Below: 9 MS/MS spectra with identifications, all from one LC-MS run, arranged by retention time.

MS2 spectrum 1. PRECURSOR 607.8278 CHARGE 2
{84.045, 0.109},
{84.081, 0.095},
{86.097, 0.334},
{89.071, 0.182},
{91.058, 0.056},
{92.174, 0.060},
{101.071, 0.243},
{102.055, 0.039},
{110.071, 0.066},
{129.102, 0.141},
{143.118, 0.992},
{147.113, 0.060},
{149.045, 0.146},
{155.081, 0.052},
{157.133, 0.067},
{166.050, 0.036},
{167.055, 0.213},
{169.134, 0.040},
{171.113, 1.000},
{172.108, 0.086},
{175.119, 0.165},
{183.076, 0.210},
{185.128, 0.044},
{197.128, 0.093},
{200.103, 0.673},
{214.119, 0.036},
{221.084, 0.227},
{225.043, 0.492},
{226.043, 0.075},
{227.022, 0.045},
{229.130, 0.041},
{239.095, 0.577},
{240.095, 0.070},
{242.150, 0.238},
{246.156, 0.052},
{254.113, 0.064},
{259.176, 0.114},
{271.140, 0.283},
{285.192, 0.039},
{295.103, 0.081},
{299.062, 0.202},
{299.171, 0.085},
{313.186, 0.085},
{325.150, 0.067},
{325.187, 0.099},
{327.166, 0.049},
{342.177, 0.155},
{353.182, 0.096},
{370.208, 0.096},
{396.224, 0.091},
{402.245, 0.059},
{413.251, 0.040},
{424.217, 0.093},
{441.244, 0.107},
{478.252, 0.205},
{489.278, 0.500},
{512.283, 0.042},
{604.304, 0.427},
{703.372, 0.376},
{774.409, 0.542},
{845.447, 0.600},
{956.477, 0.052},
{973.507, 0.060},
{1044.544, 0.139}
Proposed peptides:
1. AVAQAAVDSGVAR, 99%
Calculated mass: 1213.6415 Da; Protein's organism: Aliivibrio salmonicida
Fragment ions:
175.119 → y1
246.156 → y2
402.245 → y4
489.278 → y5
604.304 → y6
703.372 → y7
774.409 → y8
845.447 → y9
973.507 → y10
1044.544 → y11
171.113 → b2
242.150 → b3
370.208 → b4
441.244 → b5
512.283 → b6
229.130 → y2-NH3
956.477 → y10-NH3
478.252 → y10-H2O++
353.182 → b4-NH3
424.217 → b5-NH3
143.118 → a2
413.251 → a5
172.108 → int. AQ-CO
200.103 → int. AQ
271.140 → int. AQA
299.171 → int. VAQ
342.177 → int. AQAA
84.045 → immonium Q-NH3
101.071 → immonium Q

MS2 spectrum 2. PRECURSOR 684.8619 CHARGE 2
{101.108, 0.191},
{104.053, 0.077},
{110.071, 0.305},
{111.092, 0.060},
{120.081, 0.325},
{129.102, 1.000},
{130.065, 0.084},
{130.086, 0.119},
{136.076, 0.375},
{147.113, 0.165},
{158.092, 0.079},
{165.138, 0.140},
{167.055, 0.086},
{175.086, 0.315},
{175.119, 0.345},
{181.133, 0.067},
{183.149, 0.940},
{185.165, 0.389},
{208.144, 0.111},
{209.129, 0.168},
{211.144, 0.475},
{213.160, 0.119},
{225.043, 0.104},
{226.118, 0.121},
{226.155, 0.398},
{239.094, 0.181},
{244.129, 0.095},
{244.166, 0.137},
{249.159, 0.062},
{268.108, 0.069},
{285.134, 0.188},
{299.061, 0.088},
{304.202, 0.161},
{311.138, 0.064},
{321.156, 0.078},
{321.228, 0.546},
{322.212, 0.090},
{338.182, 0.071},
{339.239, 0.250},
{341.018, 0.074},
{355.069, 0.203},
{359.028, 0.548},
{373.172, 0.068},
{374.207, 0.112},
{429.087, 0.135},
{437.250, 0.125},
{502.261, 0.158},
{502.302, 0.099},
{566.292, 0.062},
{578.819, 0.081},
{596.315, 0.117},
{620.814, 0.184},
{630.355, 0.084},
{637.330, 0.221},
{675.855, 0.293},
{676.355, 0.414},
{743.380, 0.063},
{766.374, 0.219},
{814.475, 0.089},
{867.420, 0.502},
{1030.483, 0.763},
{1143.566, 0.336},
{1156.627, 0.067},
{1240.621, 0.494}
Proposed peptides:
1. KPIYTEAEVYR, 99%
Calculated mass: 1367.7085 Da; Protein's organism: Aliivibrio salmonicida
Fragment ions:
175.119 → y1
338.182 → y2
437.250 → y3
566.292 → y4
637.330 → y5
766.374 → y6
867.420 → y7
1030.483 → y8
1143.566 → y9
1240.621 → y10
620.814 → y10++
226.155 → b2
339.239 → b3
502.302 → b4
158.092 → y1-NH3
321.156 → y2-NH3
208.144 → b2-H2O
209.129 → b2-NH3
321.228 → b3-H2O
322.212 → b3-NH3
101.108 → a1
675.855 → parent-H2O++
183.149 → int. PI-CO
211.144 → int. PI
374.207 → int. PIY
136.076 → immonium Y
676.355 → parent-H2O++ 13C
Apparently also in the isolation window: IVGDGIAIKPSGNK (2+, m/z 684.90): y1 147.113, b2 213.160, y5 502.261, y6 630.355, y8 814.475, y12 1156.627

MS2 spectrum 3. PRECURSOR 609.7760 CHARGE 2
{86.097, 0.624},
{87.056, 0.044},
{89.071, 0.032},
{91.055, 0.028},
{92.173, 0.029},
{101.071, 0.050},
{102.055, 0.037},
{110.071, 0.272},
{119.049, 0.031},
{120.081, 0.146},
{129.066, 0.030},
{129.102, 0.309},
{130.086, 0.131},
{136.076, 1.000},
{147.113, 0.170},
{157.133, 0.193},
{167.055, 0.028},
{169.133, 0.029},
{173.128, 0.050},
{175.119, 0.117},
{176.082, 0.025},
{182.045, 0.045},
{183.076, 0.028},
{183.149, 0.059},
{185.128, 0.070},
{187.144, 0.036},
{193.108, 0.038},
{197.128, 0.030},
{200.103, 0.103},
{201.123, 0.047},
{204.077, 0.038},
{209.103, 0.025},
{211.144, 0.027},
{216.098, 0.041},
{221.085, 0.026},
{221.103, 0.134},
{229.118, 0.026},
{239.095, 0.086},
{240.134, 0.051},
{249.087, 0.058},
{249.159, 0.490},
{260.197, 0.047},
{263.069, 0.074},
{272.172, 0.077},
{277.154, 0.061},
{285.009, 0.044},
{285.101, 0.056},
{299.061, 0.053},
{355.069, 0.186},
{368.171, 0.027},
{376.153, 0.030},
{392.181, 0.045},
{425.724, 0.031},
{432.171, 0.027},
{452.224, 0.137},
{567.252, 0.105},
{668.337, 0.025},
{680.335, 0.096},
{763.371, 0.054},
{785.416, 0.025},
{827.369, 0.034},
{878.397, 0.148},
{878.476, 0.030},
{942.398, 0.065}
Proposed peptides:
1. YLDM[Oxidation]LDYNR, 99%
Calculated mass: 1217.5387 Da; Protein's organism: Aliivibrio salmonicida
Fragment ions:
175.119 → y1
452.224 → y3
567.252 → y4
680.335 → y5
827.369 → y6
942.398 → y7
277.154 → b2
392.181 → b3
763.371 → y6-CH4SO
878.397 → y7-CH4SO
249.159 → a2
201.123 → int. LD-CO
229.118 → int. LD
263.069 → int. DM[Oxidation]
376.153 → int. LDM[Oxidation]
86.097 → immonium L/I
87.056 → immonium N
136.076 → immonium Y

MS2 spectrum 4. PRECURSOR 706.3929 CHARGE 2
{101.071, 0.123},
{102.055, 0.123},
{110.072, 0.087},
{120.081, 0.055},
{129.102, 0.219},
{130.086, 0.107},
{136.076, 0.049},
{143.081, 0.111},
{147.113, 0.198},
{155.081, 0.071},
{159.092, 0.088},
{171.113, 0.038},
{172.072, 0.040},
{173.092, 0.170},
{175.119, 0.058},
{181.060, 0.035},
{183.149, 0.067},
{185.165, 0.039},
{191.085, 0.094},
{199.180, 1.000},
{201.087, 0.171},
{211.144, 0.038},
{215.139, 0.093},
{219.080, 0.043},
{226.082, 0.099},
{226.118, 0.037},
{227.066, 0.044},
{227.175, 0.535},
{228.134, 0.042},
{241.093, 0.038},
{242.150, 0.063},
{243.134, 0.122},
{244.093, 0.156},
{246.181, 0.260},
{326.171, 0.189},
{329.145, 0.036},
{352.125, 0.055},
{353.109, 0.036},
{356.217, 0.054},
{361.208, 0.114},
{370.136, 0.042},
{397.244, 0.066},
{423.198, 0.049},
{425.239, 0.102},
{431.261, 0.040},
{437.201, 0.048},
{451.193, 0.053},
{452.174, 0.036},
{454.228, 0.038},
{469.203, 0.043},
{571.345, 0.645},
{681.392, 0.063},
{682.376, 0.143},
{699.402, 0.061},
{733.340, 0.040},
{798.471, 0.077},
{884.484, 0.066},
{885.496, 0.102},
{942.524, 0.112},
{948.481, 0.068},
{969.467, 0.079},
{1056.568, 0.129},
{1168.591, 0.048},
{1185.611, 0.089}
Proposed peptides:
1. ILENGSVQPLDVK, 99%
Calculated mass: 1410.7718 Da; Protein's organism: Aliivibrio salmonicida
Fragment ions:
147.113 → y1
246.181 → y2
361.208 → y3
571.345 → y5
699.402 → y6
798.471 → y7
885.496 → y8
942.524 → y9
1056.568 → y10
1185.611 → y11
227.175 → b2
356.217 → b3
129.102 → y1-H2O
130.086 → y1-NH3
681.392 → y6-H2O
682.376 → y6-NH3
1168.591 → y11-NH3
199.180 → a2
172.072 → int. NG
183.149 → int. PL-CO
211.144 → int. PL
215.139 → int. LE-CO
226.082 → int. EN-H2O
226.118 → int. QP
228.134 → int. VQ
243.134 → int. LE
244.093 → int. EN
326.171 → int. PLD
425.239 → int. PLDV
454.228 → int. QPLD
101.071 → immonium Q
102.055 → immonium E

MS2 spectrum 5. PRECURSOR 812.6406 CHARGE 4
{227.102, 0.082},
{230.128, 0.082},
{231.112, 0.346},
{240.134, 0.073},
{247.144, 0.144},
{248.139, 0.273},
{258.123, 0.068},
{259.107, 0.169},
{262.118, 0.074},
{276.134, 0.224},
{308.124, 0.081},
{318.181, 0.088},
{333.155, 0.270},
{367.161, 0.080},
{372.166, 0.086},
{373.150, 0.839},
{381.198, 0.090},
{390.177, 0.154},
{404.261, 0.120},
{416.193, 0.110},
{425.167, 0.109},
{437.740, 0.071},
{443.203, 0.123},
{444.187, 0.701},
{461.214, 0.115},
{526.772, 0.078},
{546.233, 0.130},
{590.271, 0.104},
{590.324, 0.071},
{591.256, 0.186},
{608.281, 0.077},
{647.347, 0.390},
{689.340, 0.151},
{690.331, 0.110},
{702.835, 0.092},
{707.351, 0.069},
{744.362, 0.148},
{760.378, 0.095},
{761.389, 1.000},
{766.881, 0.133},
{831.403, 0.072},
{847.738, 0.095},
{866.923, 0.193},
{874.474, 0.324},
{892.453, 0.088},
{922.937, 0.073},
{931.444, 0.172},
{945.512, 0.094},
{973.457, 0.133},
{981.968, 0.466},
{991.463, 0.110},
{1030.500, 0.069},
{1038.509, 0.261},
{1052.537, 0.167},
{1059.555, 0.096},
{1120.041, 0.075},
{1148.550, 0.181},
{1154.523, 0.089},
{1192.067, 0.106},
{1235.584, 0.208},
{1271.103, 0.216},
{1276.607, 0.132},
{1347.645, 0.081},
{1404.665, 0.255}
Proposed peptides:
1. QFNAFVASSGYLTEAEKGAGC[Carbamidomethyl]NAINGGETKR, 99%
Calculated mass: 3246.5364 Da; Protein's organism: Aliivibrio salmonicida
Fragment ions:
404.261 → y3
590.324 → y5
647.347 → y6
761.389 → y7
381.198 → y7++
874.474 → y8
437.740 → y8++
945.512 → y9
1059.555 → y10
1276.607 → y12
1347.645 → y13
1404.665 → y14
702.835 → y14++
766.881 → y15++
831.403 → y16++
866.923 → y17++
931.444 → y18++
981.968 → y19++
1038.509 → y20++
1120.041 → y21++
1148.550 → y22++
1192.067 → y23++
1235.584 → y24++
1271.103 → y25++
847.738 → y25+++
276.134 → b2
390.177 → b3
461.214 → b4
608.281 → b5
707.351 → b6
744.362 → y7-NH3
922.937 → y18-NH3++
973.457 → y19-NH3++
258.123 → b2-H2O
259.107 → b2-NH3
372.166 → b3-H2O
373.150 → b3-NH3
443.203 → b4-H2O
444.187 → b4-NH3
590.271 → b5-H2O
591.256 → b5-NH3
689.340 → b6-H2O
760.378 → b7-H2O
1154.523 → b11-H2O
248.139 → a2
247.144 → int. FV
262.118 → int. FN
308.124 → int. SGY
318.181 → int. AFV
333.155 → int. FNA

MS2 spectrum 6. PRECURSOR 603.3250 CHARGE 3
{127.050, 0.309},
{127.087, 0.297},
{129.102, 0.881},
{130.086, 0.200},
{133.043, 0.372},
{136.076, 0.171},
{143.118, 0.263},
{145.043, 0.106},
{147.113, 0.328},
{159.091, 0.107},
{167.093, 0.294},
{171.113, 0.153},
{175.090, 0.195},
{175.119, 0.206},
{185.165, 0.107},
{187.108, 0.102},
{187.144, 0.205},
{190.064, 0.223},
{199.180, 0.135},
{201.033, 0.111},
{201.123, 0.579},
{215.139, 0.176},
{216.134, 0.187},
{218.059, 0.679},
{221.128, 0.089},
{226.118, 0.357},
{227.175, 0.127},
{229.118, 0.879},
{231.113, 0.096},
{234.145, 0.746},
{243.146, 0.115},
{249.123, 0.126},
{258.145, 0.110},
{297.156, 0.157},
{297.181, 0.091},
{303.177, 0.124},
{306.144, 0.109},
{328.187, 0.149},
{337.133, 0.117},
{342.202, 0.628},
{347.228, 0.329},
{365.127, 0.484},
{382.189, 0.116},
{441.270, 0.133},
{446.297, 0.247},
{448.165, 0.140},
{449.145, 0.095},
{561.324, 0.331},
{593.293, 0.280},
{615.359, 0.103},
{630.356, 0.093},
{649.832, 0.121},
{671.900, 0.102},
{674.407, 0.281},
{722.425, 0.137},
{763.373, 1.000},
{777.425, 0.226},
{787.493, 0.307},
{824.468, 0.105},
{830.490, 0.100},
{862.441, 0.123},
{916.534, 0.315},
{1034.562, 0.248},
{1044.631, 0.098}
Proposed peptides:
1. C[Carbamidomethyl]GFTLANKELIDVLSK, 99%
Calculated mass: 1806.9550 Da; Protein's organism: Aliivibrio salmonicida
Fragment ions:
147.113 → y1
234.145 → y2
347.228 → y3
446.297 → y4
561.324 → y5
674.407 → y6
787.493 → y7
916.534 → y8
1044.631 → y9
615.359 → y11++
671.900 → y12++
722.425 → y13++
824.468 → y15++
218.059 → b2
365.127 → b3
129.102 → y1-H2O
130.086 → y1-NH3
216.134 → y2-H2O
215.139 → y4-NH3++
448.165 → b4-H2O
133.043 → a1
190.064 → a2
337.133 → a3
306.144 → int. GFT
328.187 → int. IDV
Apparently also in the isolation window: DLLVPFSEQR (2+, m/z 602.32): y1 175.119, b2 229.118, y2 303.177, b3 342.202, b4 441.270, y6 763.373, y7 862.441

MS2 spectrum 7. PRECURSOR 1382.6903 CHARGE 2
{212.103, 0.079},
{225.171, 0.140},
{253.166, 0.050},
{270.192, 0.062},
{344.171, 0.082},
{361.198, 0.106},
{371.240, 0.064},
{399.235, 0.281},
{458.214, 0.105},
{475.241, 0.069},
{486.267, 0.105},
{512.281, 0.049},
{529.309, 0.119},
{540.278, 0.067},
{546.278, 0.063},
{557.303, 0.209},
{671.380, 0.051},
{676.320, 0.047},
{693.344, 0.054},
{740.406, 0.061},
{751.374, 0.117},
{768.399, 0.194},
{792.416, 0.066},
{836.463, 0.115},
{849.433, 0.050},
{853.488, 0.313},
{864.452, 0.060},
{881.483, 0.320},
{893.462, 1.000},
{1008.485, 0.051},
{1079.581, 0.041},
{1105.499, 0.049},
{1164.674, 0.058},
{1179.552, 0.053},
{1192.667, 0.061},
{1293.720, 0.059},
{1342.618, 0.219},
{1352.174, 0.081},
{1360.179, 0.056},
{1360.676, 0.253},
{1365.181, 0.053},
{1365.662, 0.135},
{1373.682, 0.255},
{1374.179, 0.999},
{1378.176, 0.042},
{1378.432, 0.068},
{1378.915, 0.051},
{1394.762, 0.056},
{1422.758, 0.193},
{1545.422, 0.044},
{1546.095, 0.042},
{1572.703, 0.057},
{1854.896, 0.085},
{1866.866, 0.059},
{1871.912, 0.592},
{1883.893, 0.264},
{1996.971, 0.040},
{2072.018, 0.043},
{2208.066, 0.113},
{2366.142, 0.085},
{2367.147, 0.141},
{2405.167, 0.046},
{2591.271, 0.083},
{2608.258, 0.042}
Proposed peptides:
1. RLESAPNIPTLTEYGNDTVFANWR, 99%
Calculated mass: 2763.3616 Da; Protein's organism: Aliivibrio salmonicida
Fragment ions:
361.198 → y2
475.241 → y3
546.278 → y4
693.344 → y5
792.416 → y6
893.462 → y7
1008.485 → y8
1179.552 → y10
1342.618 → y11
1572.703 → y13
1883.893 → y16
1996.971 → y17
2208.066 → y19
2366.142 → y21
2608.258 → y23
270.192 → b2
399.235 → b3
486.267 → b4
557.303 → b5
768.399 → b7
881.483 → b8
1079.581 → b10
1192.667 → b11
1293.720 → b12
1422.758 → b13
1871.912 → b17
2072.018 → b19
344.171 → y2-NH3
458.214 → y3-NH3
676.320 → y5-NH3
1105.499 → y9-NH3
1866.866 → y16-NH3
253.166 → b2-NH3
540.278 → b5-NH3
751.374 → b7-NH3
864.452 → b8-NH3
1854.896 → b17-NH3
371.240 → a3
529.309 → a5
740.406 → a7
853.488 → a8
1164.674 → a11
1394.762 → a13
1373.682 → parent-H2O++
1374.179 → parent-NH3++
212.103 → int. PN
2367.147 → y21 13C

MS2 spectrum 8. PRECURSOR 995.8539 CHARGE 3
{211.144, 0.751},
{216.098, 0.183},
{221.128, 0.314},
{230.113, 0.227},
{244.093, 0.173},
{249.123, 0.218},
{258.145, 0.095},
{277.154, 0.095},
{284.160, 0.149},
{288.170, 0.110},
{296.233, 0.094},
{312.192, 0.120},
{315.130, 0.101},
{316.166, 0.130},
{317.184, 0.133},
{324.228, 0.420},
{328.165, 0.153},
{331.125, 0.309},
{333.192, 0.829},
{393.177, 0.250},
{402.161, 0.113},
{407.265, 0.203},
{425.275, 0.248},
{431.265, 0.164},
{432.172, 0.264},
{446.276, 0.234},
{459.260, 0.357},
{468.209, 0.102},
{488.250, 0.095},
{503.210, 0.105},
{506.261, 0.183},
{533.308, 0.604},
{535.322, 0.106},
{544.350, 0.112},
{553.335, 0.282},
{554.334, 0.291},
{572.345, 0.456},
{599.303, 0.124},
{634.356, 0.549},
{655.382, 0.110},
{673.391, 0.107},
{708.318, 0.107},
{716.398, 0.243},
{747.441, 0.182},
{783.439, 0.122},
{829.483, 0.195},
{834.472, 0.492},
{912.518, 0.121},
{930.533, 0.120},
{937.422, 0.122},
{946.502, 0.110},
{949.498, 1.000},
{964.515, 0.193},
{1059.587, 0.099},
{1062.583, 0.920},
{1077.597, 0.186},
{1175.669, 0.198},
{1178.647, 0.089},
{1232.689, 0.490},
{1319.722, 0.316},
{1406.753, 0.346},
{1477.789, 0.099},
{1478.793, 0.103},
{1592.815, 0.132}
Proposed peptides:
1. FTPLITQYLTSQDASSGLLDSLTSLWK, 99%
Calculated mass: 2984.5383 Da; Protein's organism: Aliivibrio salmonicida
Fragment ions:
333.192 → y2
446.276 → y3
533.308 → y4
634.356 → y5
747.441 → y6
834.472 → y7
949.498 → y8
1062.583 → y9
1175.669 → y10
1232.689 → y11
1319.722 → y12
1406.753 → y13
1477.789 → y14
1592.815 → y15
249.123 → b2
459.260 → b4
572.345 → b5
673.391 → b6
964.515 → b8
1077.597 → b9
1178.647 → b10
316.166 → y2-NH3
328.165 → b3-H2O
554.334 → b5-H2O
655.382 → b6-H2O
783.439 → b7-H2O
946.502 → b8-H2O
1059.587 → b9-H2O
221.128 → a2
431.265 → a4
544.350 → a5
211.144 → int. PL
216.098 → int. SQ
230.113 → int. TQ
244.093 → int. QD
258.145 → int. SGL
277.154 → int. YL
312.192 → int. TPL
315.130 → int. QDA
324.228 → int. PLI
331.125 → int. SQD
393.177 → int. TQY
402.161 → int. SQDA
425.275 → int. TPLI
432.172 → int. TSQD
488.250 → int. TSLW
506.261 → int. ITQY
553.335 → int. PLITQ
716.398 → int. PLITQY
1478.793 → y14 13C

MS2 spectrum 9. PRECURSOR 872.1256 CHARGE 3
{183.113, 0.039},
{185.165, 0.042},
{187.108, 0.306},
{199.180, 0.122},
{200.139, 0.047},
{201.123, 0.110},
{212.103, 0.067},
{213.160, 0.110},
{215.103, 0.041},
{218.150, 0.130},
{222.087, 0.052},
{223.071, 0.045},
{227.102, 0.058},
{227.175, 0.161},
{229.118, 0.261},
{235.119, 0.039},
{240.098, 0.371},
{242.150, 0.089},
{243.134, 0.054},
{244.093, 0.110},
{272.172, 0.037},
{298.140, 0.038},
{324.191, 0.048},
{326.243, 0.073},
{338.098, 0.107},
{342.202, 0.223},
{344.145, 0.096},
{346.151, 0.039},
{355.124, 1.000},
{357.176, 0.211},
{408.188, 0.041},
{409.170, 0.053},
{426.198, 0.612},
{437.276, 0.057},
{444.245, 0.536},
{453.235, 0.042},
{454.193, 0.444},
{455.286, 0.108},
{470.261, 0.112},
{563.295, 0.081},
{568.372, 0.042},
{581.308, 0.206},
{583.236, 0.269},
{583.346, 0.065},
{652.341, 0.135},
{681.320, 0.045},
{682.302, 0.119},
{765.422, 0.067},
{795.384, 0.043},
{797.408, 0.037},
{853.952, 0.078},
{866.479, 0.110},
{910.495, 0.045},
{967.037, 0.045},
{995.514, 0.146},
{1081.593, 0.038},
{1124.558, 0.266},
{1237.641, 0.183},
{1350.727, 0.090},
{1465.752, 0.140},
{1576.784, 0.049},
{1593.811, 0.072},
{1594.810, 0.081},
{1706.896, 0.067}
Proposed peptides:
1. [Gln->pyro-Glu]-QQDVEVLLLQDLLEETLAHPEAK, 99%
Calculated mass: 2613.3538 Da; Protein's organism: Aliivibrio salmonicida
Fragment ions:
218.150 → y2
444.245 → y4
581.308 → y5
652.341 → y6
765.422 → y7
866.479 → y8
995.514 → y9
1124.558 → y10
1237.641 → y11
1350.727 → y12
1465.752 → y13
1593.811 → y14
797.408 → y14++
1706.896 → y15
853.952 → y15++
910.495 → y16++
967.037 → y17++
240.098 → b2
355.124 → b3
454.193 → b4
583.236 → b5
682.302 → b6
795.384 → b7
200.139 → y2-H2O
201.123 → y2-NH3
563.295 → y5-H2O
1576.784 → y14-NH3
222.087 → b2-H2O
223.071 → b2-NH3
338.098 → b3-NH3
212.103 → a2
426.198 → a4
185.165 → int. VL-CO
187.108 → int. DV-CO
199.180 → int. LL-CO
213.160 → int. VL
215.103 → int. DV
227.102 → int. PE
227.175 → int. LL
229.118 → int. VE
235.119 → int. HP
242.150 → int. LQ
243.134 → int. LE
244.093 → int. QD
298.140 → int. PEA
324.191 → int. EVL-H2O
326.243 → int. VLL
342.202 → int. EVL
344.145 → int. DVE
357.176 → int. LQD
455.286 → int. EVLL
470.261 → int. LLQD
1594.810 → y14 13C

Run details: Species sampled: Aliivibrio salmonicida LFI1238. Cultures in minimal medium with 1% beta-chitin harvested at mid-exponential phase; supernatant, pellet and chitin-bound fractions; BugBuster lysis, TCA precipitation, short SDS-gel cleanup, in-gel trypsin digestion, C18 ZipTip; label-free LC-MS/MS on Q Exactive. The sample: strain: LFI1238; medium: minimal medium with 1% beta-chitin as sole carbon source; time: mid-exponential phase. Protease for the digest: trypsin. Mass spectrometer Q Exactive, fragmentation HCD.